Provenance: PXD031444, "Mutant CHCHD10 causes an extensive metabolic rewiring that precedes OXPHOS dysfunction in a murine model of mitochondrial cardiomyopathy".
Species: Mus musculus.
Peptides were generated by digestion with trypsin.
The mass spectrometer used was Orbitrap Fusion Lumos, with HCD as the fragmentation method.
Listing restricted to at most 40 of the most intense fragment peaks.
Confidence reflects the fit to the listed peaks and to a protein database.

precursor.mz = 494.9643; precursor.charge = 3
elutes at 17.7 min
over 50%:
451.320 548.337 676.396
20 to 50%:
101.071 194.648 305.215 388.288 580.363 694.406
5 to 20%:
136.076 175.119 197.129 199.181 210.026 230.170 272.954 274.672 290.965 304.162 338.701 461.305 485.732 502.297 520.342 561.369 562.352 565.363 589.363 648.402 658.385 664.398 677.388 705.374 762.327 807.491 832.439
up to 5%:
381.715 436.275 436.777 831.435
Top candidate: DK[+304.2071]QLNEK[+304.2071]
Posterior probability: 98%
Elemental formula: C52[13C]14H113N13[15N]4O20; Error: +0.8 ppm; Bonds covered: 5 of 6; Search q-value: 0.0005; Organism: Mus musculus; Order not shown by the fragments: D1-K2
Peak identities: 451.320 (y1 +K[+304.2071]), 580.363 (y2 +E), 694.406 (y3 +N), 807.491 (y4 +L), 548.337 (b2 +DK[+304.2071]), 274.672 (b2++), 676.396 (b3 +Q), 338.701 (b3++), 562.352 (y2-H2O), 658.385 (b3-H2O), 520.342 (a2), 648.402 (a3), 561.369 (int. K[+304.2071]Q), 101.071 (Imm-Q), 305.215 (whole tag)